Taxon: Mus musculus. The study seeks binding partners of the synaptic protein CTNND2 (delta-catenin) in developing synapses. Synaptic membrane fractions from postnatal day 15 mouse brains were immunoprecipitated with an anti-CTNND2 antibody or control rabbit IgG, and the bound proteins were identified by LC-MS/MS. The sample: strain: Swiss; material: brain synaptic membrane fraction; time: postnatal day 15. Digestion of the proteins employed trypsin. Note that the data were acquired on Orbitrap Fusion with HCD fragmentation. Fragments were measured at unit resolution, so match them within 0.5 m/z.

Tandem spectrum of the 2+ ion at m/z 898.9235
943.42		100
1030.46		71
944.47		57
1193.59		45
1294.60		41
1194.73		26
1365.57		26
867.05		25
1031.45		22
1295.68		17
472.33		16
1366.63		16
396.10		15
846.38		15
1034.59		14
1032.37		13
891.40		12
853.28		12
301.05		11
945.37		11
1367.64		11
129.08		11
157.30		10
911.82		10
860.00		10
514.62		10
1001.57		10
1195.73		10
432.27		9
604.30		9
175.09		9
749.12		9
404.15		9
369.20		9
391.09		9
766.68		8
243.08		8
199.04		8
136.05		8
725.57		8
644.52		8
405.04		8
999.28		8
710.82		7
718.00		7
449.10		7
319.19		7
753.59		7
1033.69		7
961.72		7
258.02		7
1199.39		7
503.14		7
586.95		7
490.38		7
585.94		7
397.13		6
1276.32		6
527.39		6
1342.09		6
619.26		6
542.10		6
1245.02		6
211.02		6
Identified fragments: 391.09: y3+, 490.38: y4+, 846.38: y8+, 943.42: y9+, 472.33: y9++, 1030.46: y10+, 1193.59: y11+, 1294.60: y12+, 1365.57: y13+, 319.19: b4+, 432.27: b5+, 503.14: b6+, 604.30: b7+, 301.05: b4-H2O+, 404.15: a5+, 175.09: y1+ or b2+, 136.05: Imm-Y, 944.47: y9+ isotope, 1031.45: y10+ isotope, 1194.73: y11+ isotope, 1295.68: y12+ isotope, 1366.63: y13+ isotope
Leading candidate: SSSGLATYSPPMGAVSER (very high)
Formula: C75H121N21O28S; Calculated mass: 1795.8411 Da; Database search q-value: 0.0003; Species: Mus musculus; Measured neutral mass: 1795.832 Da; Order taken from the database: S1-G4, P11-A14, S16-R18